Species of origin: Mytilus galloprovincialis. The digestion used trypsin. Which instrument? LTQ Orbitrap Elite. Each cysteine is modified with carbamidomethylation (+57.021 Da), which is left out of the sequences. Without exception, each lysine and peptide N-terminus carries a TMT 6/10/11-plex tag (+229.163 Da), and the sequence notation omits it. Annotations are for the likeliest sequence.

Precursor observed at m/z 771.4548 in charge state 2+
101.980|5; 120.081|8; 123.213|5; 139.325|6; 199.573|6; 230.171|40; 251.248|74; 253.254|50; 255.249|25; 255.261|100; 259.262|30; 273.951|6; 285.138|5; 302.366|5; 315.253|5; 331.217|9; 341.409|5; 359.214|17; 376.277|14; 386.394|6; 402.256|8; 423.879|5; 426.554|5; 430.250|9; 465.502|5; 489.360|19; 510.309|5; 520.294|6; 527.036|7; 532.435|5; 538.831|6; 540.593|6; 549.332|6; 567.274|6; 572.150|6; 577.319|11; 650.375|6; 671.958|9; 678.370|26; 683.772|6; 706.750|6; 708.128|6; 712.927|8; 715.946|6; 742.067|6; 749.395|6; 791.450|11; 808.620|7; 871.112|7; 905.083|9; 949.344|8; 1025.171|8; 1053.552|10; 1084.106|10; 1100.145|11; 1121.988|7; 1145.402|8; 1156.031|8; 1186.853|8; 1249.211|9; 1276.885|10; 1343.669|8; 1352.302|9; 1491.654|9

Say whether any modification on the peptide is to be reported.
No reportable modification.

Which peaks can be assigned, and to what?
376.277 -> y1 | 489.360 -> y2 | 359.214 -> b1 | 430.250 -> b2 | 577.319 -> b3 | 678.370 -> b4 | 791.450 -> b5 | 1053.552 -> b7 | 331.217 -> a1 | 402.256 -> a2 | 650.375 -> a4 | 120.081 -> immonium F | 230.171 -> whole tag

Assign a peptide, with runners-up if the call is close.
#1 EAFTLFDLK	secure

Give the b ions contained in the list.
b1, b2, b3, b4, b5 and b7.

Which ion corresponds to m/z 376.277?
The signal at m/z 376.277 is annotated y1: the last residue (K), charge 1+.

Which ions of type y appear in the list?
y1 and y2.

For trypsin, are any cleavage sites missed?
Zero.